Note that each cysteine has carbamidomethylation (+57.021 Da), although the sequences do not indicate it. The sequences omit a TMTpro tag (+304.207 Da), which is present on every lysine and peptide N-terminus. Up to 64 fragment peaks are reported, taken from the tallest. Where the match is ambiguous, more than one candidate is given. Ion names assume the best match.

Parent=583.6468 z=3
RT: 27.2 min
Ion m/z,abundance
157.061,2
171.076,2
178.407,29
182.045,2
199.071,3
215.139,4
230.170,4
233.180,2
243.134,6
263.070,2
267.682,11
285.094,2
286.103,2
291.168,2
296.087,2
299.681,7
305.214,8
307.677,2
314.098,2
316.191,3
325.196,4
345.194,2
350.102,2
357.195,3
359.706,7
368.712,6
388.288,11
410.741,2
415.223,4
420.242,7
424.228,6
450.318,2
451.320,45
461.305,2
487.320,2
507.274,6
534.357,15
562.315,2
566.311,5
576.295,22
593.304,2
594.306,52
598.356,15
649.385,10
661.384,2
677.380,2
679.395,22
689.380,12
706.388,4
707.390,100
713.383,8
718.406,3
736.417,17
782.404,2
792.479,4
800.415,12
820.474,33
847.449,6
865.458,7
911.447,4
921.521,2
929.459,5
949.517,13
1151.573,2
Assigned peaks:
ion	m/z
y1	451.320
y2	598.356
y2(2+)	299.681
y3	713.383
y3(2+)	357.195
y4	800.415
y5	929.459
b1	420.242
b2	507.274
b3	594.306
b4	707.390
b5	820.474
b6	949.517
b8	1151.573
y2-CH4SO	534.357
y2-CH4SO(2+)	267.682
y2-NH3(2+)	291.168
y3-CH4SO	649.385
y3-CH4SO(2+)	325.196
y4-CH4SO	736.417
y4-H2O	782.404
y5-CH4SO	865.458
y5-H2O	911.447
b3-H2O	576.295
b4-H2O	689.380
a3	566.311
a4	679.395
a5	792.479
a6	921.521
parent-CH4SO(3+)	562.315
internal LE-CO	215.139
internal LE	243.134
internal DM[Oxidation]	263.070
internal SDM[Oxidation]	350.102
intact tag	305.214
Candidate sequences:
#1 DSSLLESDM[Oxidation]K | confident, 99%
Modifications: oxidation on M9; Calculated mass: 1747.9159 Da; Cleavages seen: 9 of 9; Protein's organism: Homo sapiens

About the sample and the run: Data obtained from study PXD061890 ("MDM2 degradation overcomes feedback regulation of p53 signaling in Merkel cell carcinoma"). The sample was prepared from Homo sapiens. The protease used was trypsin. Instrument: Orbitrap Fusion Lumos; fragmentation: HCD.